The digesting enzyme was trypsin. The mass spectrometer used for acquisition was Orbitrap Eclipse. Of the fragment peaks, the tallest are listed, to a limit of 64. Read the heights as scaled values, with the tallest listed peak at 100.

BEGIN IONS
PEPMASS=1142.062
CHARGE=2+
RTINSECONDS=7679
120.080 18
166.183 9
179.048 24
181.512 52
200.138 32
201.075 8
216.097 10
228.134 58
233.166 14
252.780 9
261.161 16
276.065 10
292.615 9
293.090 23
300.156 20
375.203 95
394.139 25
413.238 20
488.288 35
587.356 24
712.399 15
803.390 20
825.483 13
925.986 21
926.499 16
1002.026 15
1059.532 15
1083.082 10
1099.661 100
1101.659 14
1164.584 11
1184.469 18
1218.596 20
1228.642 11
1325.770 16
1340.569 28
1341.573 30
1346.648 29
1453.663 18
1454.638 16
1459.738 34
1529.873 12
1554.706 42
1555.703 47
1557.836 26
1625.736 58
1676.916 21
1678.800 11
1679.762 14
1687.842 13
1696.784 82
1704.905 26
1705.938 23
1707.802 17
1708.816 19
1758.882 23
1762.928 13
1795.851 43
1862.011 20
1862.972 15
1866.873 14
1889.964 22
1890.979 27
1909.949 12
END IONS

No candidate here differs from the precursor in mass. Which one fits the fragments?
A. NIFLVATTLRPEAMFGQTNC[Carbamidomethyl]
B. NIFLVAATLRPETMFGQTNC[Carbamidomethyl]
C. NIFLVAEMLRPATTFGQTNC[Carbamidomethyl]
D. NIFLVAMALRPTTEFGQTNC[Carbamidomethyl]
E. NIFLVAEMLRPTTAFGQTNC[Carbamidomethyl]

Option B. Matched fragment ions of the b and y series: 13 for A, 19 for B, 13 for C, 13 for D and 13 for E.

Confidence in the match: 99%
Labelled peaks: b10 (1099.66); b3 (375.20); y15 (1696.78); y14 (1625.74); b2 (228.13); y13 isotope (1555.70); y16 (1795.85); y13 (1554.71); b4 (488.29); a2 (200.14); y11 isotope (1341.57); y11 (1340.57); b17 isotope (1890.98); b14 (1557.84); b15 (1704.91); y3 (394.14); y1 (179.05); b5 (587.36); y2 (293.09); b17 (1889.96); a15 (1676.92); y10 (1184.47); y12 (1453.66); F immonium (120.08); b12 (1325.77); internal IF (261.16); b7-NH3 (712.40); y15-NH3 (1679.76); internal IF-CO (233.17); internal TN (216.10); y2-NH3 (276.07)